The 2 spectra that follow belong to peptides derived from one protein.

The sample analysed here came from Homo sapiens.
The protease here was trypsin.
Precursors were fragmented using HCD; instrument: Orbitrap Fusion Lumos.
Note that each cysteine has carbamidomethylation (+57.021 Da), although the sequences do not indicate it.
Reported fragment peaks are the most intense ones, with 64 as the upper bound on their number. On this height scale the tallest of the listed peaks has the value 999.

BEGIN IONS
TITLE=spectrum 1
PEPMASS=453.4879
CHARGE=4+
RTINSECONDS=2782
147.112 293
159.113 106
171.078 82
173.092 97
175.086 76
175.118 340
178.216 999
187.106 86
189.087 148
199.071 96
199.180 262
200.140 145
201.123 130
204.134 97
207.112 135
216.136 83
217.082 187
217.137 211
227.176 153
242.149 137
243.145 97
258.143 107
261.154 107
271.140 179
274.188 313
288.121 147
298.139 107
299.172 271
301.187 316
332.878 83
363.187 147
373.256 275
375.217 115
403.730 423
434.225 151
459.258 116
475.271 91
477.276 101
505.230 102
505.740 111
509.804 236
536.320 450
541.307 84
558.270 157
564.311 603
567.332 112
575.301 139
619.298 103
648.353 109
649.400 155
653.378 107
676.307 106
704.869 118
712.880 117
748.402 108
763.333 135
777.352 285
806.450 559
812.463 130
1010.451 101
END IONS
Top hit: VSEAYENLVK(gg)SSSKR
Certainty: 0.99
Peak annotations: 159.113 -> a2, 175.118 -> y1, 187.106 -> b2, 288.121 -> int SEA, 298.139 -> b3-H2O, 403.730 -> y6++, 477.276 -> y4, 509.804 -> y8++, 564.311 -> y5, 712.880 -> y11++, 748.402 -> y12++, 806.450 -> y6

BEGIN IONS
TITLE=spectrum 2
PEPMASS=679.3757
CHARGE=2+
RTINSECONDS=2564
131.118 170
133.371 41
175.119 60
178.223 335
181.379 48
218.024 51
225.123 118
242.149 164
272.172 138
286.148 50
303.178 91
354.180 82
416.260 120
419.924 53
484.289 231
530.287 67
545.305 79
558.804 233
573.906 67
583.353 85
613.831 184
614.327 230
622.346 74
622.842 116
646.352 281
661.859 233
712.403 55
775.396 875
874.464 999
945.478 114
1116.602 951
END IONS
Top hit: LQK(gg)VETEIQR
Certainty: 0.99
Peak annotations: 175.119 -> y1, 225.123 -> b2-NH3, 242.149 -> b2, 286.148 -> y2-NH3, 303.178 -> y2, 416.260 -> y3, 484.289 -> b3, 545.305 -> y4, 558.804 -> y8++, 583.353 -> b4, 613.831 -> y9-H2O++, 646.352 -> y5, 712.403 -> b5, 775.396 -> y6, 874.464 -> y7, 1116.602 -> y8

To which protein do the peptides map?
Angiomotin (AMOT, Q4VCS5).

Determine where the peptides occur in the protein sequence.
LQKVETEIQR (462-471), VSEAYENLVKSSSKR (472-486).

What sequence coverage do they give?
Coverage by residue: 25 of 1084 (2%).